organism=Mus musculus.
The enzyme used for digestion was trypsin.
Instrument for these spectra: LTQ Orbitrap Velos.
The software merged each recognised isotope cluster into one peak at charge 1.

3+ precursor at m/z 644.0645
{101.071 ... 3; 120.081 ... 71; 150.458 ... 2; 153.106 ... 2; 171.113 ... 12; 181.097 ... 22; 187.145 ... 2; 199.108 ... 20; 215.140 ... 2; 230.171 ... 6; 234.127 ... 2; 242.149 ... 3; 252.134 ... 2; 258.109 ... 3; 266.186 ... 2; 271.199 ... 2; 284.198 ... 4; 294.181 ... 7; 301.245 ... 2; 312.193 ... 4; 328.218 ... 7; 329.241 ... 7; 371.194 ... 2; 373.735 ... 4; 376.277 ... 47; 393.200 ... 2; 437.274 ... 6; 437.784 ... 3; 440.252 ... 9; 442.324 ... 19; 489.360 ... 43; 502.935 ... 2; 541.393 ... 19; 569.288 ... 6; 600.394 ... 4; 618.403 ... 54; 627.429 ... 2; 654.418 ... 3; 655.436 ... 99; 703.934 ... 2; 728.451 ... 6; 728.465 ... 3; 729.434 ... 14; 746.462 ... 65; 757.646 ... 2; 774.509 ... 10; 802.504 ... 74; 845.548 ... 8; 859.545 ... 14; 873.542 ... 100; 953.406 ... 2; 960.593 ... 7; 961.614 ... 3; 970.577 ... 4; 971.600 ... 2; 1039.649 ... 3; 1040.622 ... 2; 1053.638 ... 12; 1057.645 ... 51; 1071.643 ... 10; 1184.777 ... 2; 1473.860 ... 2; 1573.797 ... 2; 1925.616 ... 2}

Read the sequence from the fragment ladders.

Precursor m/z 644.0645, charge 3+, neutral mass 1929.172 Da.

y ladder as read from the C-terminus, with water plus a proton (19.018) as the base:
y1 376.277: +357.259 = K(+229.16)
y2 489.360: +113.083 = L/I
y3 618.403: +129.043 = E
y4 746.462: +128.059 = Q
y5 859.545: +113.083 = L/I
y6 960.593: +101.048 = T
y7 1057.645: +97.052 = P
Whole peptide (MH+) minus the last y ion: 872.53 = a gap (residues unknown)

b ions, from the N-terminus, starting at a proton (1.007):
b1 329.241: +328.234 = V with the terminal +229.16
b2 442.324: +113.083 = L/I
b3 541.393: +99.069 = V
b4 655.436: +114.043 = N
b5 802.504: +147.068 = F
b6 873.542: +71.038 = A
b8 1071.643: +198.101 = a gap that may be P + T (this step gives no order)

The peptide matched here is [+229.1629]-VIVNFAPTIQEIK[+229.1629]; its mass is calculated as 1929.170 Da. Note that the steps do not separate L from I.

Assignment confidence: 0.99
Explained peaks: [(101.07, "imm(Q)"), (120.08, "imm(F)"), (171.11, "PT-CO internal"), (181.10, "PT-H2O internal"), (187.15, "TI-CO internal"), (199.11, "PT internal"), (215.14, "TI internal"), (230.17, "tag ion"), (242.15, "IQ internal"), (258.11, "QE internal"), (294.18, "PTI-H2O internal"), (301.25, "a_1"), (312.19, "PTI internal"), (329.24, "b_1"), (371.19, "IQE internal"), (373.74, "y_4++"), (376.28, "y_1"), (440.25, "PTIQ internal"), (442.32, "b_2"), (489.36, "y_2"), (541.39, "b_3"), (600.39, "y_3-H2O"), (618.40, "y_3"), (655.44, "b_4"), (728.45, "y_4-H2O"), (729.43, "y_4-NH3"), (746.46, "y_4"), (774.51, "a_5"), (802.50, "b_5"), (845.55, "a_6"), (859.55, "y_5"), (873.54, "b_6"), (960.59, "y_6"), (1040.62, "y_7-NH3"), (1053.64, "b_8-H2O"), (1057.65, "y_7"), (1071.64, "b_8")]